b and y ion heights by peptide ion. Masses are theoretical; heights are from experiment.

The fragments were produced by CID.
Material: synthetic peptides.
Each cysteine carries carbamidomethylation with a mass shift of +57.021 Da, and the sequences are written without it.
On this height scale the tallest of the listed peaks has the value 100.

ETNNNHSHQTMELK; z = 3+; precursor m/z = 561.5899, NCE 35
195.123 1 y3++
231.098 1 b2
260.197 24 y2
311.167 1 y5++
345.140 1 b3
375.197 1 y6++
389.239 1 y3
443.726 1 y7++
467.692 1 b8++
487.242 6 y8++
520.280 1 y4
531.721 2 b9++
555.772 100 y9++
573.226 2 b5
582.245 1 b10++
612.793 5 y10++
621.328 4 y5
647.765 1 b11++
669.815 6 y11++
710.285 1 b6
712.286 15 b12++
726.836 12 y12++
749.386 4 y6
768.828 3 b13++
777.360 1 y13++
797.317 1 b7
886.445 1 y7
934.376 1 b8
973.477 1 y8
1062.435 1 b9
1423.566 1 b12

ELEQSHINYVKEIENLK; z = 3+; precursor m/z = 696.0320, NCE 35
243.134 5 b2
252.145 1 y4++
260.197 5 y2
372.177 5 b3
373.208 1 y6++
374.240 24 y3
419.209 1 b7++
437.256 20 y7++
486.790 25 y8++
500.235 10 b4
503.282 17 y4
557.762 14 b9++
568.322 13 y9++
587.267 6 b5
607.296 3 b10++
616.366 35 y5
625.343 39 y10++
671.344 1 b11++
681.885 34 y11++
724.326 8 b6
735.865 11 b12++
745.409 61 y6
750.414 50 y12++
792.407 4 b13++
793.930 100 y13++
837.410 8 b7
856.928 9 b14++
857.960 26 y14++
873.504 51 y7
913.950 26 b15++
922.481 73 y15++
951.453 10 b8
970.492 14 b16++
972.572 15 y8
979.023 9 y16++
1114.516 6 b9
1135.636 3 y9
1213.585 14 b10
1249.679 1 y10
1362.763 1 y11

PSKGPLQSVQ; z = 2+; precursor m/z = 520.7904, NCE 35
147.076 5 y1
185.092 5 b2
234.134 1 b5++
246.145 12 y2
290.676 1 b6++
313.187 18 b3
333.177 12 y3
354.706 7 b7++
370.208 8 b4
398.222 5 b8++
447.756 25 b9++
461.235 17 y4
467.261 3 b5
472.264 2 y9++
574.320 2 y5
580.345 29 b6
671.372 10 y6
708.404 69 b7
728.394 22 y7
795.436 15 b8
856.489 16 y8
894.504 100 b9
943.521 12 y9

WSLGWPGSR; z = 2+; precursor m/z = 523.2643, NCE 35
175.119 1 y1
208.616 1 y4++
262.151 1 y2
274.119 14 b2
301.656 1 y5++
319.172 3 y3
386.709 6 y7++
387.203 6 b3
416.225 100 y4
430.225 1 y8++
444.224 6 b4
602.305 21 y5
630.303 24 b5
659.326 42 y6
727.356 1 b6
772.410 49 y7
784.378 1 b7
859.442 11 y8
871.410 1 b8

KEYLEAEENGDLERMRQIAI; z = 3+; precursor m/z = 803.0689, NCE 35
258.145 3 b2
316.223 2 y3
332.171 1 b5++
366.215 1 y6++
367.690 1 b6++
421.208 4 b3
432.211 1 b7++
444.266 8 y7++
444.282 8 y4
534.292 8 b4
565.329 42 y9++
582.264 2 b10++
600.383 4 y5
622.843 3 y10++
651.353 100 y11++
663.335 12 b5
696.320 5 b12++
731.423 8 y6
734.372 6 b6
772.896 12 y13++
838.892 10 b14++
863.415 9 b7
872.936 10 y15++
887.524 3 y7
904.412 2 b15++
937.457 42 y16++
982.463 5 b16++
992.457 6 b8
993.999 12 y17++
1016.567 2 y8
1046.492 3 b17++
1106.500 1 b9
1129.651 8 y9
1138.552 4 b19++
1163.521 1 b10
1244.678 2 y10
1278.548 2 b11
1301.699 6 y11
1391.633 1 b12
1415.742 1 y12
1520.675 1 b13
1544.785 1 y13

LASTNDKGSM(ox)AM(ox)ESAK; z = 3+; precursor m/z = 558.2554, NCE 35
185.128 5 b2
218.150 1 y2
272.160 1 b3
291.134 1 y5++
305.182 1 y3
326.652 1 y6++
365.690 1 b7++
373.208 1 b4
400.170 1 y7++
434.225 1 y4
443.686 1 y8++
472.197 1 y9++
487.251 1 b5
511.235 1 b10++
536.244 1 y10++
546.753 31 b11++
581.260 1 y5
593.758 2 y11++
602.278 1 b6
620.271 1 b12++
650.779 6 y12++
652.297 2 y6
684.792 1 b13++
701.303 7 y13++
728.308 1 b14++
730.373 1 b7
744.819 100 y14++
763.827 1 b15++
780.337 12 y15++
787.394 1 b8
799.332 1 y7
874.427 1 b9
886.365 1 y8
943.386 1 y9
1021.462 1 b10
1186.508 1 y11